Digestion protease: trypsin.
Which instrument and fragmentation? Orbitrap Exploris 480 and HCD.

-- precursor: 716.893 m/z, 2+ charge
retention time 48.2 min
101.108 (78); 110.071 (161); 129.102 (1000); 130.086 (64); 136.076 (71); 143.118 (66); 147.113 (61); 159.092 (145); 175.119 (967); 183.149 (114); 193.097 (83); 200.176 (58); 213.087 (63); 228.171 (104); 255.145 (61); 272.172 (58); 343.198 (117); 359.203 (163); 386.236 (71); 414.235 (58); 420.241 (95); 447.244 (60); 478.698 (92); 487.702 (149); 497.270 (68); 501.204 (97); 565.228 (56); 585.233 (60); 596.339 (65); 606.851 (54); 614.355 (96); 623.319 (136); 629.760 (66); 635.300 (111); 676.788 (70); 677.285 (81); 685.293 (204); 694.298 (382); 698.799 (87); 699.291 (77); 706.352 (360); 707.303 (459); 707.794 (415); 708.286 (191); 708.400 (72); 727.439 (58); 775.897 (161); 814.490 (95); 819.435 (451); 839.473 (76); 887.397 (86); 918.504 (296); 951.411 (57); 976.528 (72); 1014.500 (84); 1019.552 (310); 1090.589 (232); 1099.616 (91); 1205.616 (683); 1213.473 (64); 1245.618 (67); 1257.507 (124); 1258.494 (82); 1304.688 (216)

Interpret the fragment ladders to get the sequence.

Precursor record: m/z 716.893 | charge 2+ | neutral mass 1431.771 Da.

y series, C-terminal end first, starting from the mass of water plus a proton (19.018):
y1 175.119: +156.101 = R
y2 272.172: +97.053 = P
y3 359.203: +87.031 = S
y 706.352: +347.149 = unidentified residues
y 819.435: +113.083 = L/I
y 918.504: +99.069 = V
y 1019.552: +101.048 = T
y 1090.589: +71.037 = A
y 1205.616: +115.027 = D
y 1304.688: +99.072 = V
From the last y ion to the whole peptide (MH+): 128.09 = K

b-ion series, N-terminus onward, starting at 1.007 (a proton):
b2 228.171: +227.164 = maybe K + V; order not shown
b3 343.198: +115.027 = D
b4 414.235: +71.037 = A
b6 614.355: +200.120 = maybe L/I + S, or T + V; order not shown
b7 727.439: +113.084 = L/I

Together the steps give KVDATVL<gap 347.149>SPR, with each open stretch written as its mass. L is written for L/I.

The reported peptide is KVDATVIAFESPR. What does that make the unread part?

- AFE: calculated 347.148, observed 347.149
Peptide mass: 1431.772 Da (calculated).

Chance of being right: 0.99
What each peak is: 175.119 y1; 272.172 y2; 359.203 y3; 706.352 y6; 819.435 y7; 918.504 y8; 1019.552 y9; 1090.589 y10; 1205.616 y11; 1304.688 y12; 228.171 b2; 343.198 b3; 414.235 b4; 614.355 b6; 727.439 b7; 255.145 y2-NH3; 497.270 b5-H2O; 596.339 b6-H2O; 101.108 a1; 200.176 a2